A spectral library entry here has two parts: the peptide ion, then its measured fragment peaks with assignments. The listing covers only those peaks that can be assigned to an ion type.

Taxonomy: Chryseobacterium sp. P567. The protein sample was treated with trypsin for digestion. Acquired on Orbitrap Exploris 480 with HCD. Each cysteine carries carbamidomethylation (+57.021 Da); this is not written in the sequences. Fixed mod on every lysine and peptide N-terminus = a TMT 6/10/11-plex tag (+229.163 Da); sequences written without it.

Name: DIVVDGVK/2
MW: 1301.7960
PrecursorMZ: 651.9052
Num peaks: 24
230.1700 46 tag ion
272.1240 1 VDG internal
345.1970 62 b(1)
371.1919 1 VVDG internal
376.2755 39 y(1)
430.2859 20 a(2)
458.2811 48 b(2)
475.3448 6 y(2)
529.3541 9 a(3)
532.3652 100 y(3)
557.3493 52 b(3)
628.4235 3 a(4)
630.3673 2 y(4)-NH3
642.9002 12 precursor-H2O(2+)
647.3925 34 y(4)
656.4175 24 b(4)
728.4503 1 y(5)-H2O
746.4601 35 y(5)
771.4438 76 b(5)
828.4645 15 b(6)
845.5278 28 y(6)
899.5387 7 a(7)
927.5336 17 b(7)
958.6115 19 y(7)
Reliability: 99%

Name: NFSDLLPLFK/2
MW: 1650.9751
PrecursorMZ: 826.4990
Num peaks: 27
120.0806 15 F immonium
183.1489 4 LP-CO internal
211.1438 6 LP internal
230.1698 95 tag ion
316.2177 10 a(1)
344.2125 38 b(1)
376.2751 41 y(1)
463.2856 13 a(2)
491.2806 17 b(2)
523.3433 32 y(2)
578.3124 9 b(3)
636.4276 6 y(3)
676.3140 4 b(4)-NH3
693.3391 90 b(4)
733.4792 100 y(4)
778.4275 5 a(5)
806.4229 51 b(5)
817.9858 11 precursor-NH3(2+)
818.4821 15 precursor-NH3(2+) iso1
846.5632 12 y(5)
847.5661 12 y(5) iso1
891.5118 7 a(6)
919.5063 40 b(6)
920.5094 42 b(6) iso1
959.6466 8 y(6)
1129.6447 3 b(8)
1161.7062 3 y(8)
Reliability: 90%

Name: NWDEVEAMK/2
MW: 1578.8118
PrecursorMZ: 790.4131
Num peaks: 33
159.0916 2 W immonium
230.1702 100 tag ion
316.2180 14 a(1)
344.2133 59 b(1)
376.2761 47 y(1)
431.1559 2 WDE internal
502.2974 17 a(2)
507.3164 27 y(2)
530.2930 18 b(2)
578.3535 47 y(3)
628.2943 4 b(3)-NH3
645.3196 83 b(3)
689.3839 3 y(4)-H2O
707.3959 37 y(4)
746.3690 11 a(4)
757.3365 2 b(4)-NH3
774.3619 47 b(4)
781.4073 13 precursor-H2O(2+)
781.9003 34 precursor-NH3(2+)
806.4638 23 y(5)
845.4354 9 a(5)
873.4301 31 b(5)
917.4969 8 y(6)-H2O
935.5059 38 y(6)
974.4778 7 a(6)
985.4380 2 b(6)-NH3
1002.4722 45 b(6)
1045.5132 3 a(7)
1050.5347 29 y(7)
1073.5105 36 b(7)
1176.5522 2 a(8)
1204.5515 14 b(8)
1236.6136 26 y(8)
Reliability: 99%